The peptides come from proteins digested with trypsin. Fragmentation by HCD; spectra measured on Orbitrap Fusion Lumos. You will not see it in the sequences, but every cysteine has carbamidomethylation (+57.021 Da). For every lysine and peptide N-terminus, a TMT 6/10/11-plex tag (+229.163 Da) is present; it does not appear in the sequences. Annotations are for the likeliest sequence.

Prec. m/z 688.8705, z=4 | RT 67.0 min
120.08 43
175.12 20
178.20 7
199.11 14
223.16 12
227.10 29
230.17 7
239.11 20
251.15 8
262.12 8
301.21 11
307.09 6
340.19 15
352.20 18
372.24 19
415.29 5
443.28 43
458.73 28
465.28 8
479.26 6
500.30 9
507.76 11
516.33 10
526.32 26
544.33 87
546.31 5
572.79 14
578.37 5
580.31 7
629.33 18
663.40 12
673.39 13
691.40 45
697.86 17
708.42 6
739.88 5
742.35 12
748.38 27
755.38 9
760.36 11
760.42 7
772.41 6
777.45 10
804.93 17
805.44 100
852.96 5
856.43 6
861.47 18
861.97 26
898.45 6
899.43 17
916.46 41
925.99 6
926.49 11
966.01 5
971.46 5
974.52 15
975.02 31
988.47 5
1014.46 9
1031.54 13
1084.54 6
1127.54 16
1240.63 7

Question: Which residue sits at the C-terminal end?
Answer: Arginine (R).

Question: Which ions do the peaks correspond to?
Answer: 805.44 (b6) | 544.33 (b4) | 691.40 (b5) | 443.28 (b3) | 120.08 (Imm-F) | 916.46 (y8) | 975.02 (y17²⁺ M+1) | 227.10 (internal PE) | 458.73 (y8²⁺) | 748.38 (y13²⁺) | 861.97 (y15²⁺ M+1) | 526.32 (b4-H2O) | 175.12 (y1) | 239.11 (internal TH) | 372.24 (b2) | 352.20 (internal ITH) | 861.47 (y15²⁺) | 629.33 (y11²⁺) | 697.86 (y12²⁺) | 899.43 (y8-NH3) | 804.93 (y14²⁺) | 1127.54 (y10-NH3) | 974.52 (y17²⁺) | 340.19 (internal PEL) | 199.11 (internal PE-CO) | 572.79 (y10²⁺) | 1031.54 (b8) | 673.39 (b5-H2O) | 223.16 (internal HI-CO) | 663.40 (a5) | 301.21 (b1) | 926.49 (y16²⁺ M+1) | 777.45 (a6) | 516.33 (a4) | 755.38 (y6-NH3) | 1014.46 (y9-NH3) | 262.12 (internal FN) | 251.15 (internal HI) | 465.28 (internal LITH) | 1240.63 (y11-NH3) | 230.17 (cleaved tag) | 772.41 (y6) | 479.26 (internal HILD) | 925.99 (y16²⁺) | 898.45 (y8-H2O) | 966.01 (y17-NH3²⁺) | 852.96 (y15-NH3²⁺) | 546.31 (y4) | 415.29 (a3) | 739.88 (y13-NH3²⁺)

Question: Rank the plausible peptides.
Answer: AAATFNPELITHILDGSPENTRR
Confidence: 0.99

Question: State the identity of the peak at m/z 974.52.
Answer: The signal at m/z 974.52 is annotated y17²⁺: the last 17 residues (PELITHILDGSPENTRR), charge 2+.

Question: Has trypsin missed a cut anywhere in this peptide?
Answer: Missed cleavage count: 1; located after R22.

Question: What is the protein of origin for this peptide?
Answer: Peroxisomal acyl-coenzyme A oxidase 1 (Acox1, Q9R0H0), residues 10 to 32 (other genes whose proteins hold it: 1).

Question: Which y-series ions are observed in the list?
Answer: y1, y4, y6, y8, y10, y11, y12, y13, y14, y15, y16 and y17.